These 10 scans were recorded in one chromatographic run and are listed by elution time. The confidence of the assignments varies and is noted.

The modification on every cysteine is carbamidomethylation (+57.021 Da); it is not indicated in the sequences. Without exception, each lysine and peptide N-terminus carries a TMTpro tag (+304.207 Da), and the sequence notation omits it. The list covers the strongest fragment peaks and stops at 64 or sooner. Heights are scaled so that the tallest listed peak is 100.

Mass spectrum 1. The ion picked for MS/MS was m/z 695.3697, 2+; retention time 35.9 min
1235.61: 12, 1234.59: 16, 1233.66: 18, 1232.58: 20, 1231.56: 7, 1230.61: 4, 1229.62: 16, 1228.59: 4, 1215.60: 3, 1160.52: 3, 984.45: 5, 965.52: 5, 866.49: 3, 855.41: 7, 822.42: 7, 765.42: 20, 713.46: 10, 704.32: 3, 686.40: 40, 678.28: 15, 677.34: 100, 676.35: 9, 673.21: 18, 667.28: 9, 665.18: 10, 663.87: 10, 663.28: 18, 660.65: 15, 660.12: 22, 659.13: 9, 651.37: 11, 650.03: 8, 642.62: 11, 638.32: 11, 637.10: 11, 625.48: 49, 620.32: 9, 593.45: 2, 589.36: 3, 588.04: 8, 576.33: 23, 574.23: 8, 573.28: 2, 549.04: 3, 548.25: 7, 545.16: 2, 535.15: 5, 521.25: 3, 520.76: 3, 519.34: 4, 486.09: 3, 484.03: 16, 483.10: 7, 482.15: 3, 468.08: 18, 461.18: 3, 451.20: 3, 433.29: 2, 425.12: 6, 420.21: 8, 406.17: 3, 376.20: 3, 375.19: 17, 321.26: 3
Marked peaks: 625.48 y(7), 855.41 y(9) +TE, 984.45 y(10) +E, 406.17 b(1) +T, 535.15 b(2) +E, 765.42 b(4) +TE, 822.42 b(5) +G, 1215.60 b(10), 686.40 precursor-H2O++
Candidate sequences: {"TETEGPPGAAR": "95%"}

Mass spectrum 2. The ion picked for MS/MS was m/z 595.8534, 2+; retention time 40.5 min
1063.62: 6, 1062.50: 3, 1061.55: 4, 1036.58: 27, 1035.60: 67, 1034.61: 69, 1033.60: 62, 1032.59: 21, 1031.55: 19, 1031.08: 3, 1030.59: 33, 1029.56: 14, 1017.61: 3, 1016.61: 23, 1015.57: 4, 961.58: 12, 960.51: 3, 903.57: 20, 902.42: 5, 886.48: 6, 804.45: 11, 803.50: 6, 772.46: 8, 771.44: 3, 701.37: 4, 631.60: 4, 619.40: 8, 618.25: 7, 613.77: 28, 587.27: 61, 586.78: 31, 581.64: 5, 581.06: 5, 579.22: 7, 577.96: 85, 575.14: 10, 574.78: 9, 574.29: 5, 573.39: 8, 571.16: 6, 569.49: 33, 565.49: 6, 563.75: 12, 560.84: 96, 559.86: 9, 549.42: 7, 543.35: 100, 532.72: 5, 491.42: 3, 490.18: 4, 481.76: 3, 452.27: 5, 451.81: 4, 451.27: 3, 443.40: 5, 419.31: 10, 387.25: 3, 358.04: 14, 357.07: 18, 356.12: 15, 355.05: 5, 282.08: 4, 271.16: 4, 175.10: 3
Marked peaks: 175.10 y(1) +R, 573.39 y(4) +ERL, 701.37 y(5) +Q, 772.46 y(6) +A, 419.31 b(1) +N, 490.18 b(2) +A, 618.25 b(3) +Q, 903.57 b(5) +ER, 1016.61 b(6) +L, 271.16 y(2)-NH3, 886.48 b(5)-NH3, 587.27 precursor-H2O++, 1017.61 b(6) isotope
Candidate sequences: {"NAQERLR": "60%"}

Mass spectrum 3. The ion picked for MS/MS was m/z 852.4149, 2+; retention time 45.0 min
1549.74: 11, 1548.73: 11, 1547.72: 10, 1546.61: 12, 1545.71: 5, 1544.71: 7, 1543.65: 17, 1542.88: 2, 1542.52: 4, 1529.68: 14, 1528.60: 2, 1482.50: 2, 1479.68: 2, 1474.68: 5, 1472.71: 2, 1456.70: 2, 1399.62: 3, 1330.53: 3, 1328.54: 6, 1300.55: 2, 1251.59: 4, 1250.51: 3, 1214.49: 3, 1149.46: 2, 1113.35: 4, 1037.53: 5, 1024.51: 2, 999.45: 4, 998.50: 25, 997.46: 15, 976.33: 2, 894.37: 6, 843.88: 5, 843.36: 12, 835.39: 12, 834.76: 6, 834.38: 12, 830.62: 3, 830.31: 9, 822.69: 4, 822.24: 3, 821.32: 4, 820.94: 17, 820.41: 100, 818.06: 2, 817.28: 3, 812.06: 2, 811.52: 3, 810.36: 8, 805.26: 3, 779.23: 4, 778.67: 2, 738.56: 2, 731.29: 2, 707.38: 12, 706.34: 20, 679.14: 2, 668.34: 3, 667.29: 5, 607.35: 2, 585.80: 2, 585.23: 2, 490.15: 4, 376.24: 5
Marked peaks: 667.29 y(5), 997.46 y(9), 607.35 y(11)++ +TD, 376.24 b(1) +A, 706.34 b(4) +NTD, 1149.46 b(9), 1250.51 b(10) +T, 1528.60 b(12) +YD
Candidate sequences: {"ANTDGSGELTYDR with an M+1 precursor": "80%"}

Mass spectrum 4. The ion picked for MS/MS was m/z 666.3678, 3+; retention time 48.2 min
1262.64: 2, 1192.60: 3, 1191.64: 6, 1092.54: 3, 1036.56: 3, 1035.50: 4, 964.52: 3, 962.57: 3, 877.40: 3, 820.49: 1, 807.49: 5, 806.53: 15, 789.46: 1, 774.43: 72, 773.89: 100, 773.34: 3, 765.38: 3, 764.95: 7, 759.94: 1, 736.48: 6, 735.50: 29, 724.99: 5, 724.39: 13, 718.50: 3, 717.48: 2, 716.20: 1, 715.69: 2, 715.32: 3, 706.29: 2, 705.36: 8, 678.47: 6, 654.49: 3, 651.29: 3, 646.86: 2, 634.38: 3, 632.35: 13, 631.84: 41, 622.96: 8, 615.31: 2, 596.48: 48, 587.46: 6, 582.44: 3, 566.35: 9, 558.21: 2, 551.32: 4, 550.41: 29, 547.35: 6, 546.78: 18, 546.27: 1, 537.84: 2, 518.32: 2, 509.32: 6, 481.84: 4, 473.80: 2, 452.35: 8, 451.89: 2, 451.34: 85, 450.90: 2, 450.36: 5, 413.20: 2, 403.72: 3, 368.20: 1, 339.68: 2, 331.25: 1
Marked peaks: 451.34 y(1) +K, 550.41 y(2) +V, 678.47 y(3) +Q, 735.50 y(4) +G, 806.53 y(5) +A, 962.57 y(7) +GV, 481.84 y(7)++, 547.35 b(3) +GGQ, 634.38 b(4) +S, 705.36 b(5) +A, 877.40 b(7) +N[Deamidated]G, 964.52 b(8) +S, 1035.50 b(9) +A, 1092.54 b(10) +G, 546.78 b(10)++, 1191.64 b(11) +V, 596.48 b(11)++, 1262.64 b(12) +A, 631.84 b(12)++, 724.39 b(14)++ +GQ, 773.89 b(15)++ +V, 718.50 y(4)-NH3, 587.46 b(11)-H2O++, 622.96 b(12)-H2O++, 764.95 b(15)-H2O++, 551.32 y(2) isotope, 706.29 b(5) isotope, 736.48 y(4) isotope, 807.49 y(5) isotope, 1036.56 b(9) isotope, 1192.60 b(11) isotope
Candidate sequences: {"GGQSAN[Deamidated]GSAGVAGQVK": "98%"}

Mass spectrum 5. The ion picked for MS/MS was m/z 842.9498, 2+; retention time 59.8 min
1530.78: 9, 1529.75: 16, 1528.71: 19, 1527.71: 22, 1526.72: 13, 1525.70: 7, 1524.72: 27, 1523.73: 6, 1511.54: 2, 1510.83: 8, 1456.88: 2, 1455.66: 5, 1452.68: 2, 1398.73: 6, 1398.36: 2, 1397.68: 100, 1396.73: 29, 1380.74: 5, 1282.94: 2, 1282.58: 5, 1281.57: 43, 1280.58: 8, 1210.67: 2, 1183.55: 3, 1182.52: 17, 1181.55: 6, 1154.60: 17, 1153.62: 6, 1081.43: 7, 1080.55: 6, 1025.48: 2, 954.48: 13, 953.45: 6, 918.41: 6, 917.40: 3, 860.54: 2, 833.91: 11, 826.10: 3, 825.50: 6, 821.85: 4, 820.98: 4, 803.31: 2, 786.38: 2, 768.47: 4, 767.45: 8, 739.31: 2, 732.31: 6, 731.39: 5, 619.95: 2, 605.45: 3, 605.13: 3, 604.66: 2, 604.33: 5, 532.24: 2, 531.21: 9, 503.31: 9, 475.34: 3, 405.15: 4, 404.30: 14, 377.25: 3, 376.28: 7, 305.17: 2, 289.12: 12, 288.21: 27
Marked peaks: 288.21 y(2) +LR, 531.21 y(5) +GAD, 731.39 y(7) +AE, 917.40 y(9) +GE, 1080.55 y(10) +Y, 1181.55 y(11) +T, 1280.58 y(12) +V, 404.30 b(1) +V, 503.31 b(2) +V, 604.33 b(3) +T, 767.45 b(4) +Y, 953.45 b(6) +GE, 1153.62 b(8) +AE, 1210.67 b(9) +G, 1281.57 b(10) +A, 1396.73 b(11) +D, 376.28 a(1), 475.34 a(2), 1182.52 a(9), 405.15 b(1) isotope, 532.24 y(5) isotope, 768.47 b(4) isotope, 1282.58 b(10) isotope
Candidate sequences: {"VVTYGEAEGADLR with an M+1 precursor": "99%"}

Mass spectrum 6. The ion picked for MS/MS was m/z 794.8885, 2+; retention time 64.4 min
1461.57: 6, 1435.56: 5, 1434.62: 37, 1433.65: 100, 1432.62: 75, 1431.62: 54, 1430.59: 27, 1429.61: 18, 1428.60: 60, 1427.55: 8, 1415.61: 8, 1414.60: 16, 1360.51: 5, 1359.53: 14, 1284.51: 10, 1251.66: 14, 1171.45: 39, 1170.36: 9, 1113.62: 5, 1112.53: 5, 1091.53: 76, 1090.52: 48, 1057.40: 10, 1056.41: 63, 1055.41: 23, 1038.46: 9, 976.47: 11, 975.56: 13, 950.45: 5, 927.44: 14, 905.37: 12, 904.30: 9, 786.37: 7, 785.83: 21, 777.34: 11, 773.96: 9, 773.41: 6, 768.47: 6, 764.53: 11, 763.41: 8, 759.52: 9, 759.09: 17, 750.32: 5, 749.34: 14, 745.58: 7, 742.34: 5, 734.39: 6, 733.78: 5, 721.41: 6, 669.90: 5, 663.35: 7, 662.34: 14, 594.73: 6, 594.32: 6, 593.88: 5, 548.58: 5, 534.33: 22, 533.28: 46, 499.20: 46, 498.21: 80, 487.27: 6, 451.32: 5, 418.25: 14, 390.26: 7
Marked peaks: 498.21 y(3) +CYR, 1055.41 y(8), 1170.36 y(9) +D, 418.25 b(1) +L, 533.28 b(2) +D, 662.34 b(3) +E, 975.56 b(6) +ELA, 1090.52 b(7) +D, 1038.46 y(8)-NH3, 773.41 b(4)-H2O, 390.26 a(1), 763.41 a(4), 663.35 b(3) isotope
Candidate sequences: {"LDEELADCYR with an M+1 precursor": "99%"}

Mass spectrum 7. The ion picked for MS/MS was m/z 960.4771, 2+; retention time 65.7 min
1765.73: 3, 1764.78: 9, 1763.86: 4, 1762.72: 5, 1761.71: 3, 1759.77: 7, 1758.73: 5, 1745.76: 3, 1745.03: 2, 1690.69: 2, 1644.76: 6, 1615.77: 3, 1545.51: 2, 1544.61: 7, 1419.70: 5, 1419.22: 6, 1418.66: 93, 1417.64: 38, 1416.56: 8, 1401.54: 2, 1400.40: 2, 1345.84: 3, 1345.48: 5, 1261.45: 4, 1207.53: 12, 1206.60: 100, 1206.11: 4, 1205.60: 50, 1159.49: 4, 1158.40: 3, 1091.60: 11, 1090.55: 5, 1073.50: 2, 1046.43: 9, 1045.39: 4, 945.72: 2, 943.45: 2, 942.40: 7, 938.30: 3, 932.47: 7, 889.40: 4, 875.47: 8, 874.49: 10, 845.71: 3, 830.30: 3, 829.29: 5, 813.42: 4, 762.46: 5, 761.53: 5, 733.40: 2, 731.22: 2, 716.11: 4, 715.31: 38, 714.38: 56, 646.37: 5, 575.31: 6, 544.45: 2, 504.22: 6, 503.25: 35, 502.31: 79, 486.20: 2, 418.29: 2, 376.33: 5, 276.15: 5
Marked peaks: 276.15 y(2) +TR, 502.31 y(4) +PE, 714.38 y(6) +PD, 829.29 y(7) +D, 1045.39 y(9) +SE, 1158.40 y(10) +L, 376.33 b(1) +A, 575.31 b(3) +QA, 761.53 b(4) +W, 874.49 b(5) +L, 1090.55 b(7) +SE, 1205.60 b(8) +D, 1417.64 b(10) +PD, 486.20 b(2)-H2O, 1073.50 b(7)-NH3, 733.40 a(4), 1615.77 a(12), 503.25 y(4) isotope, 830.30 y(7) isotope
Candidate sequences: {"AQAWLSEDPDPETR with an M+1 precursor": "99%"}

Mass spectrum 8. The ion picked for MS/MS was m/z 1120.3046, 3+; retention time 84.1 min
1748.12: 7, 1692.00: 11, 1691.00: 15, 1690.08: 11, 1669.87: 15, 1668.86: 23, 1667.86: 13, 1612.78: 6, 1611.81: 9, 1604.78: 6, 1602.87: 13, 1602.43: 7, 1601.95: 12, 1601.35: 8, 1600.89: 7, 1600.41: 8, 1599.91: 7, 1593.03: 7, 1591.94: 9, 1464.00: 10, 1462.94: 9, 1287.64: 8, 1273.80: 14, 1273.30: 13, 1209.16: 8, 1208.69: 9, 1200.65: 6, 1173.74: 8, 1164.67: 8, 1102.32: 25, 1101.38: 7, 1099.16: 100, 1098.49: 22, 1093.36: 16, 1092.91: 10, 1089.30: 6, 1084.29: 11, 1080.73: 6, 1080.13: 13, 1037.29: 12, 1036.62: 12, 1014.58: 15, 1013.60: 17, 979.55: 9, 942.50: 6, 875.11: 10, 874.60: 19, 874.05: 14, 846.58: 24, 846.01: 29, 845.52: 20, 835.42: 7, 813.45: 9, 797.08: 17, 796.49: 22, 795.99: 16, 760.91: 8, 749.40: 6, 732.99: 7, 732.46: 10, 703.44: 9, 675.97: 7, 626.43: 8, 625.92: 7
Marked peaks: 813.45 y(4), 942.50 y(5) +E, 1013.60 y(6) +A, 1667.86 y(13), 703.44 b(4), 625.92 b(6)++ +KD, 1462.94 b(8) +VL, 795.99 b(10)++ +GA, 1690.08 b(11) +V, 845.52 b(11)++, 874.05 b(12)++ +G, 979.55 b(14)++ +PL, 1036.62 b(15)++ +N, 1080.13 b(16)++ +S, 1208.69 b(19)++ +SVA, 797.08 y(12)-H2O++, 1464.00 b(8) isotope
Candidate sequences: {"LVADKDVLGAVGPLNSSVAESM[Oxidation]QK with an M+2 precursor": "55%", "LVADKDVLGAVGPLN[Deamidated]SSVAESM[Oxidation]QK with an M+1 precursor": "40%"}

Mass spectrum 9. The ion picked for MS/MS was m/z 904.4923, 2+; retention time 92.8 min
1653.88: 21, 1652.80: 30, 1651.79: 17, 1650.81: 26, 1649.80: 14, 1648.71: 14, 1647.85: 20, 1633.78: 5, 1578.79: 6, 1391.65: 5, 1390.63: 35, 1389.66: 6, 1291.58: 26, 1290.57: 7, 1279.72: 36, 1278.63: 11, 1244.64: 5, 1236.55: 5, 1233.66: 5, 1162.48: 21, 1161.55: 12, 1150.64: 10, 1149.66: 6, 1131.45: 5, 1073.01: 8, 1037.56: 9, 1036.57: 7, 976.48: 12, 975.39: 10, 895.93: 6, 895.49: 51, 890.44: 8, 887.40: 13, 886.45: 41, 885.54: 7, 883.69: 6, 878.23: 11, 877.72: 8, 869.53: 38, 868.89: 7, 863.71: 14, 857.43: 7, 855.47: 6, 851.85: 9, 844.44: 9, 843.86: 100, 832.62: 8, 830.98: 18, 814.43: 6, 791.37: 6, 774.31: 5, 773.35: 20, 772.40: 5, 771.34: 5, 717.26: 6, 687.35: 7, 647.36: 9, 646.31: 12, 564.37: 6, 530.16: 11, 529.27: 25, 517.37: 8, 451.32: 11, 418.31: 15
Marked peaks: 529.27 y(5), 771.34 y(7) +IE, 975.39 y(9) +GF, 1161.55 y(10) +W, 1290.57 y(11) +E, 1389.66 y(12) +V, 418.31 b(1) +L, 517.37 b(2) +V, 646.31 b(3) +E, 832.62 b(4) +W, 1036.57 b(6) +GF, 1149.66 b(7) +I, 1278.63 b(8) +E, 814.43 b(4)-H2O, 1131.45 b(7)-H2O, 530.16 y(5) isotope
Candidate sequences: {"LVEWGFIEGPAER with an M+1 precursor": "99%"}

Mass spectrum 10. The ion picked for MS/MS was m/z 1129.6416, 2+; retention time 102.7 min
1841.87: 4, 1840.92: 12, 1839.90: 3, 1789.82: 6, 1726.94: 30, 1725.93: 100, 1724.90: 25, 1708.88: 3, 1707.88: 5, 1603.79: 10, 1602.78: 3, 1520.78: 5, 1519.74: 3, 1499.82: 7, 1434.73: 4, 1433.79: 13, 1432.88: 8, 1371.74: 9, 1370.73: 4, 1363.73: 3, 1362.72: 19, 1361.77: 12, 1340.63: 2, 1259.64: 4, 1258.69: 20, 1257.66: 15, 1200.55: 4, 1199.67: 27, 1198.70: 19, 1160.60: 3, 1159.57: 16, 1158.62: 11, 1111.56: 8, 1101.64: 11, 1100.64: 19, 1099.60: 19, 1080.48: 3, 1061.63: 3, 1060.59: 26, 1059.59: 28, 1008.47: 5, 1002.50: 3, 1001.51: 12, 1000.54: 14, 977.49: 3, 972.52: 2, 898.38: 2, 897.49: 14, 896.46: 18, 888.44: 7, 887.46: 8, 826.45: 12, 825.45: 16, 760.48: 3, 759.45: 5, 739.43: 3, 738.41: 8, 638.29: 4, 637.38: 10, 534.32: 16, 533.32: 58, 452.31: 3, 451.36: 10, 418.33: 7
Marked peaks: 451.36 y(1) +K, 637.38 y(2) +W, 738.41 y(3) +T, 825.45 y(4) +S, 896.46 y(5) +A, 1059.59 y(6) +Y, 1158.62 y(7) +V, 1257.66 y(8) +V, 1370.73 y(9) +I, 1724.90 y(12) +PEQ, 1839.90 y(13) +D, 418.33 b(1) +L, 533.32 b(2) +D, 759.45 b(4) +PE, 887.46 b(5) +Q, 1000.54 b(6) +I, 1099.60 b(7) +V, 1198.70 b(8) +V, 1361.77 b(9) +Y, 1432.88 b(10) +A, 1519.74 b(11) +S, 1707.88 y(12)-NH3, 1602.78 b(12)-H2O, 1603.79 b(12)-NH3, 1789.82 b(13)-NH3, 972.52 a(6), 452.31 y(1) isotope, 534.32 b(2) isotope, 638.29 y(2) isotope, 739.43 y(3) isotope, 760.48 b(4) isotope, 1708.88 y(12)-NH3 isotope
Candidate sequences: {"LDPEQIVVYASTWK with an M+1 precursor": "98%"}

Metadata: The sample was sourced from Streptomyces formicae. Recorded for this sample: material: whole-cell biomass; medium: SFM agar; time: 5 days growth. Digestion enzyme: trypsin. Fragmentation: CID; instrument: Orbitrap Eclipse. Fragment masses are of low resolution, good to about 0.5 m/z.